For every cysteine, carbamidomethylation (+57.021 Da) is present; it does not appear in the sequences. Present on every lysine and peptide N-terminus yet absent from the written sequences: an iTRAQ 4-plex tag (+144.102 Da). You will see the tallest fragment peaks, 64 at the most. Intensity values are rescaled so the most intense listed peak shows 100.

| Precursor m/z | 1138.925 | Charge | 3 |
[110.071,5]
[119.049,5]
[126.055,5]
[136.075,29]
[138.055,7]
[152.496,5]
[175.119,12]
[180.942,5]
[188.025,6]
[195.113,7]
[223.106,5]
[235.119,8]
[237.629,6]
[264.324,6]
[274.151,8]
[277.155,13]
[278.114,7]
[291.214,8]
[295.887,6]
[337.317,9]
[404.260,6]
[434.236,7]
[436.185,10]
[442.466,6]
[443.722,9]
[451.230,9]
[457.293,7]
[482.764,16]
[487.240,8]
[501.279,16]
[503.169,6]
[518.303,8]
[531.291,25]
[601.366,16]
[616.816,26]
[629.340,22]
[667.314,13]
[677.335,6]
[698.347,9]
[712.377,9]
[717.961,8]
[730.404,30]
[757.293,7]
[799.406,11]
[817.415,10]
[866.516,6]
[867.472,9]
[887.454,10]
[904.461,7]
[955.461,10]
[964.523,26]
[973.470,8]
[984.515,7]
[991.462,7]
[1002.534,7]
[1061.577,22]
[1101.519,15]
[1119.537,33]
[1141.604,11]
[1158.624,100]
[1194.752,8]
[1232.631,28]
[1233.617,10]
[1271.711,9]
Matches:
1. ELNQTSSSQLYLLSSYNALPPPHEALLER (confidence 0.99)
Molecular formula: C149[13C]3H240N39[15N]O49 | Monoisotopic mass: 3413.7589 Da | Matched intensity: 68% | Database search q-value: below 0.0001 | Organism: Mus musculus | Neutral mass: 3413.753 Da
Peak annotations:
mz,ion
110.071,H immonium
136.075,Y immonium
175.119,y1
195.113,int PP
235.119,int PH
274.151,b1
277.155,int LY
278.114,int YN
434.236,y7²⁺
436.185,int SYNA
451.230,int HEAL
482.764,y8²⁺
501.279,b3
531.291,y9²⁺
601.366,y5
629.340,b4
712.377,b5-H2O
730.404,y6
799.406,b6-H2O
817.415,b6
867.472,y7
904.461,b7
964.523,y8
973.470,b8-H2O
1061.577,y9
1101.519,b9-H2O
1119.537,b9
1141.604,y10-NH3
1158.624,y10
1232.631,b10
1271.711,y11

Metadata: The sample analysed here came from Mus musculus. The protease here was trypsin. The measurements were made on Q Exactive.